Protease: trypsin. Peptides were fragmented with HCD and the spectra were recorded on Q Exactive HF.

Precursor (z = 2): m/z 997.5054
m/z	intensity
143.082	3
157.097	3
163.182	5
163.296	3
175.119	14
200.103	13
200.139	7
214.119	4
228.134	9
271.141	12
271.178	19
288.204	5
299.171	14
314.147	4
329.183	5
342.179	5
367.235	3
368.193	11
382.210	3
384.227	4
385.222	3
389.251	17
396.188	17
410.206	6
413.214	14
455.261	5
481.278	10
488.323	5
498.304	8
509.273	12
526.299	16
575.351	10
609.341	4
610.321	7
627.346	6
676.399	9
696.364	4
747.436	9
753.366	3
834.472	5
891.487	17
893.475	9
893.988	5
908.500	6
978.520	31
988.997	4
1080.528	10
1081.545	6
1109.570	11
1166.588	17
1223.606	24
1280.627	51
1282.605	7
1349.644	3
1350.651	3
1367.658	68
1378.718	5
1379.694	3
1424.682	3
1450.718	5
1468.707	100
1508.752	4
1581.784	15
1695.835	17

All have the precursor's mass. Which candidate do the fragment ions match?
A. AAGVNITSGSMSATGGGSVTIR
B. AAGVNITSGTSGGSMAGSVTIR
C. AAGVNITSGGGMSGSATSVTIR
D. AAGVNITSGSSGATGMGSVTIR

It is C, AAGVNITSGGGMSGSATSVTIR. How many b and y ions does each candidate match? 17 for A, 18 for B, 24 for C and 17 for D.

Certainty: 99%
Marked peaks: 175.119 is y1 +R, 288.204 is y2 +I, 389.251 is y3 +T, 488.323 is y4 +V, 575.351 is y5 +S, 676.399 is y6 +T, 747.436 is y7 +A, 834.472 is y8 +S, 891.487 is y9 +G, 978.520 is y10 +S, 1109.570 is y11 +M, 1166.588 is y12 +G, 1223.606 is y13 +G, 1280.627 is y14 +G, 1367.658 is y15 +S, 1468.707 is y16 +T, 1581.784 is y17 +I, 1695.835 is y18 +N, 143.082 is b2 +AA, 200.103 is b3 +G, 299.171 is b4 +V, 413.214 is b5 +N, 526.299 is b6 +I, 627.346 is b7 +T, 271.178 is y2-NH3, 1349.644 is y15-H2O, 396.188 is b5-NH3, 509.273 is b6-NH3, 609.341 is b7-H2O, 610.321 is b7-NH3, 696.364 is b8-H2O, 385.222 is a5, 498.304 is a6, 988.997 is prec-NH3²⁺, 157.097 is internal GV, 200.139 is internal NI-CO, 214.119 is internal VN, 228.134 is internal NI, 271.141 is internal GVN, 329.183 is internal NIT, 342.179 is internal AGVN, 384.227 is internal GVNI, 1350.651 is y15-H2O 13C